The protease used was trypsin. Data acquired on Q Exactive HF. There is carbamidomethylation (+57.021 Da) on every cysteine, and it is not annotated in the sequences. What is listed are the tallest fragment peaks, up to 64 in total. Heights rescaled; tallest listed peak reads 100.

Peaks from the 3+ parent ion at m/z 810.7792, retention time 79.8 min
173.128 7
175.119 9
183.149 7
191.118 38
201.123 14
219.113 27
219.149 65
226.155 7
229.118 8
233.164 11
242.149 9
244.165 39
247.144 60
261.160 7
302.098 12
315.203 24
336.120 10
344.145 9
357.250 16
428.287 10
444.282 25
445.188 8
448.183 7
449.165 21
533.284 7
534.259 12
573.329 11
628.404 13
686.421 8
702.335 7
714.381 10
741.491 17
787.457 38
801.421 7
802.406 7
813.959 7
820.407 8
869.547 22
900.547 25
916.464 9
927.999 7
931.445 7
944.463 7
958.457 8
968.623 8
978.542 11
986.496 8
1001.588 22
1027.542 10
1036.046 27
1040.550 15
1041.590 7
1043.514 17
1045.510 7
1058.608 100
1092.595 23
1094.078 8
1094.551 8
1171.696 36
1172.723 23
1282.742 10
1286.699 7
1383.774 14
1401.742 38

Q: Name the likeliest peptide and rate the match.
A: VFIDTDLDKTGEQVQLSIIAPK (confidence 0.99)

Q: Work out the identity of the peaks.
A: 244.165 (y2), 315.203 (y3), 428.287 (y4), 628.404 (y6), 741.491 (y7), 869.547 (y8), 968.623 (y9), 1282.742 (y12), 1383.774 (y13), 813.959 (y15^2), 927.999 (y17^2), 978.542 (y18^2), 1036.046 (y19^2), 1092.595 (y20^2), 247.144 (b2), 1094.078 (b20^2), 226.155 (y2-H2O), 1027.542 (y19-NH3^2), 219.149 (a2), 344.145 (internal DLD)
Likely also present: FANDIGTITLESPIK [z=2] - 219.113 (b2), 357.250 (y3), 444.282 (y4), 448.183 (b4), 573.329 (y5), 787.457 (y7), 900.547 (y8), 1001.588 (y9), 1058.608 (y10), 1171.696 (y11)